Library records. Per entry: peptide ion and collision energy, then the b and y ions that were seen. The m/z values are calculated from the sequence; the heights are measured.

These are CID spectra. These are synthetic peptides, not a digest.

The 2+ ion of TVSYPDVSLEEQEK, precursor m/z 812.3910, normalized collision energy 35
276.155	60 y2
288.155	332 b3
404.214	151 y3
451.219	355 b4
481.245	6 y8++
533.257	406 y4
538.759	10 y9++
548.271	55 b5
587.285	3269 y10++
662.299	692 y5
663.298	296 b6
668.817	1389 y11++
712.333	2837 y12++
762.367	515 b7
775.383	504 y6
849.399	49 b8
862.415	2094 y7
961.484	449 y8
962.483	217 b9
1076.511	440 y9
1091.526	131 b10
1173.563	10000 y10
1220.568	65 b11
1336.627	534 y11
1348.627	70 b12
1423.659	1743 y12
1477.669	104 b13

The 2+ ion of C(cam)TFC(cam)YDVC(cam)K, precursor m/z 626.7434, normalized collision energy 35
262.086	2087 b2
307.143	2086 y2
342.655	9 y5++
406.212	1910 y3
409.154	1450 b3
422.670	158 y6++
496.204	1617 y7++
521.239	2908 y4
546.728	358 y8++
569.185	1024 b4
684.302	4333 y5
732.248	434 b5
844.333	6392 y6
847.275	1578 b6
946.343	992 b7
991.401	10000 y7
1092.449	521 y8
1106.374	753 b8

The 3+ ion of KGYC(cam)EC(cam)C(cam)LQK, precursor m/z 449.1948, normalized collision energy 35
147.113	1959 y1
175.097	941 b3++
186.124	261 b2
255.112	456 b4++
275.171	1130 y2
319.634	1639 b5++
349.187	577 b3
354.662	1008 y5++
388.255	1615 y3
399.649	3062 b6++
419.183	1232 y6++
479.664	634 b7++
499.199	490 y7++
509.218	1444 b4
536.206	2068 b8++
548.286	2231 y4
580.730	1067 y8++
600.236	10000 b9++
609.241	1494 y9++
638.260	867 b5
708.317	1069 y5
798.291	217 b6
837.359	140 y6
958.322	268 b7
1071.406	226 b8

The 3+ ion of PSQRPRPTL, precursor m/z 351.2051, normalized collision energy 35
132.102	76 y1
185.092	122 b2
233.150	13 y2
235.130	282 b4++
283.656	13 b5++
292.182	21 y5++
313.151	33 b3
330.202	116 y3
361.706	79 b6++
370.232	87 y6++
410.233	18 b7++
434.262	1812 y7++
460.757	754 b8++
469.252	453 b4
477.778	10000 y8++
486.303	16 y4
566.305	6 b5
583.356	282 y5
722.406	8 b6
739.457	1 y6
867.516	1 y7

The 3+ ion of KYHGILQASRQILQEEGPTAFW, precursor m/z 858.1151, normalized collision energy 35
292.166	35 b2
300.169	21 b5++
352.166	1233 y2
420.740	66 b7++
423.203	127 y3
429.224	106 b3
456.259	239 b8++
486.246	84 b4
524.250	48 y4
599.330	180 b5
621.303	572 y5
678.325	731 y6
698.396	1180 b12++
712.414	581 b6
754.938	726 b13++
807.367	406 y7
818.968	1020 b14++
831.418	518 y14++
840.473	2156 b7
883.489	967 b15++
911.510	131 b8
936.410	451 y8
948.010	2600 b16++
976.521	1871 b17++
987.508	121 y17++
998.542	157 b9
1025.047	135 b18++
1064.468	330 y9
1072.560	80 y19++
1075.571	1438 b19++
1111.090	10000 b20++
1154.643	64 b10
1177.552	386 y10
1184.624	6440 b21++
1222.621	250 y21++
1282.702	60 b11
1290.636	41 y11
1395.786	379 b12
1418.695	6 y12
1574.796	11 y13
1636.928	14 b14

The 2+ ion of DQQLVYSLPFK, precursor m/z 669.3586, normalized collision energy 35
244.093	967 b2
294.181	291 y2
296.179	42 y5++
372.151	1614 b3
391.234	5684 y3
427.245	53 y7++
485.235	3206 b4
504.318	3789 y4
547.816	576 y9++
584.304	4783 b5
591.350	3552 y5
611.845	533 y10++
747.367	1926 b6
754.413	10000 y6
834.399	2351 b7
853.482	5425 y7
947.483	2496 b8
966.566	2727 y8
1044.536	112 b9
1094.625	2413 y9
1191.604	283 b10

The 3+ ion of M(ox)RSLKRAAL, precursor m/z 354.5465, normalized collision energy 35
132.102	1017 y1
152.576	23 b2++
196.092	103 b3++
203.139	252 y2
215.642	4 y4++
252.634	42 b4++
274.176	906 y3
279.690	348 y5++
304.144	156 b2
316.681	10000 b5++
336.232	492 y6++
379.748	253 y7++
391.176	438 b3
394.732	674 b6++
430.250	1731 b7++
430.277	1731 y4
465.769	6030 b8++
504.260	703 b4
558.372	809 y5
632.355	63 b5
671.456	27 y6
758.488	8 y7

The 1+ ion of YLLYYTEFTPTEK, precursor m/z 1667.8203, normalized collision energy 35
474.256	1696 y4
575.304	3962 y5
716.365	610 b5
722.372	7563 y6
817.413	2668 b6
851.415	4324 y7
946.456	2593 b7
952.462	10000 y8
1093.524	2306 b8
1115.526	5171 y9
1194.572	4866 b9
1278.589	4873 y10
1291.625	342 b10
1391.673	4263 y11
1392.672	722 b11
1504.757	629 y12
1521.715	921 b12

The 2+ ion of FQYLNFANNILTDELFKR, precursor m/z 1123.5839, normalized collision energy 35
439.198	1567 b3
450.282	1056 y3
563.366	1564 y4
692.409	7036 y5
717.391	1685 y12++
813.393	3230 b6
884.430	1074 b7
908.484	5444 y7
986.020	7959 y16++
1021.568	10000 y8
1036.528	6230 b17++
1050.050	6504 y17++
1112.516	1663 b9
1134.652	3782 y9
1225.600	4299 b10
1248.695	2842 y10
1338.684	1050 b11
1362.738	4875 y11
1433.775	7578 y12
1439.732	848 b12
1554.759	2922 b13
1580.843	3625 y13
1694.886	4963 y14
1807.970	500 y15
1943.954	1587 b16

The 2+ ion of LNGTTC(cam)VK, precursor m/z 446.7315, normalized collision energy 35
147.113	669 y1
228.134	4265 b2
246.181	478 y2
254.133	48 y4++
285.156	571 b3
333.168	448 y6++
386.203	465 b4
390.189	1482 y7++
406.212	1004 y3
487.251	298 b5
507.260	3003 y4
608.307	1168 y5
647.282	426 b6
665.329	10000 y6
746.350	461 b7
779.372	1443 y7